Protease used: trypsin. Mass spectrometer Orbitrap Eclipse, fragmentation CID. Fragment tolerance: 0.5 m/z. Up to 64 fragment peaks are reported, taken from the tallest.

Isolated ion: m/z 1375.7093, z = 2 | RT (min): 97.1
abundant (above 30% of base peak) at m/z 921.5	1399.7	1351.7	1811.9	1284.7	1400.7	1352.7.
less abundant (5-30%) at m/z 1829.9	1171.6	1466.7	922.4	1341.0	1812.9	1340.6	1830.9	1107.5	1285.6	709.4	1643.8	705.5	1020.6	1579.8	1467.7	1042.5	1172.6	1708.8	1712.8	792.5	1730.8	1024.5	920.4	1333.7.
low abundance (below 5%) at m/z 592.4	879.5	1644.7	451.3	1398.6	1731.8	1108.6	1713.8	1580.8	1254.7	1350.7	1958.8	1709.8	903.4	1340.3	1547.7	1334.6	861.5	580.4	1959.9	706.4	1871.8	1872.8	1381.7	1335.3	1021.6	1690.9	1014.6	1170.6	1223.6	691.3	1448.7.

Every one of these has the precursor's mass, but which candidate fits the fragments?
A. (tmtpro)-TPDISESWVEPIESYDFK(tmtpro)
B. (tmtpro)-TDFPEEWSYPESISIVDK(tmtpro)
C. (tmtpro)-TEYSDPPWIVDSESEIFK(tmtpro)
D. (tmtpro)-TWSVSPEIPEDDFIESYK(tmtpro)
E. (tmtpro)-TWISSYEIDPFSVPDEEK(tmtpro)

E fits best. Count of matched b and y ions: 2 for A, 2 for B, 2 for C, 2 for D and 24 for E.

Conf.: confident
Peaks accounted for:
451.3 → y1
580.4 → y2
592.4 → b2
691.3 → y3-H2O
705.5 → b3
706.4 → b3 isotope
709.4 → y3
792.5 → b4
861.5 → b5-H2O
879.5 → b5
903.4 → y5-H2O
921.5 → y5
922.4 → y5 isotope
1014.6 → a6
1020.6 → y6
1021.6 → y6 isotope
1024.5 → b6-H2O
1042.5 → b6
1107.5 → y7
1108.6 → y7 isotope
1171.6 → b7
1172.6 → b7 isotope
1254.7 → y8
1284.7 → b8
1285.6 → b8 isotope
1333.7 → y9-H2O
1351.7 → y9
1352.7 → y9 isotope
1381.7 → b9-H2O
1399.7 → b9
1400.7 → b9 isotope
1448.7 → y10-H2O
1466.7 → y10
1467.7 → y10 isotope
1579.8 → y11
1580.8 → y11 isotope
1643.8 → b11
1644.7 → b11 isotope
1690.9 → y12-H2O
1708.8 → y12
1709.8 → y12 isotope
1712.8 → b12-H2O
1713.8 → b12-H2O isotope
1730.8 → b12
1731.8 → b12 isotope
1811.9 → b13-H2O
1812.9 → b13-H2O isotope
1829.9 → b13
1830.9 → b13 isotope
1871.8 → y13
1872.8 → y13 isotope
1958.8 → y14
1959.9 → y14 isotope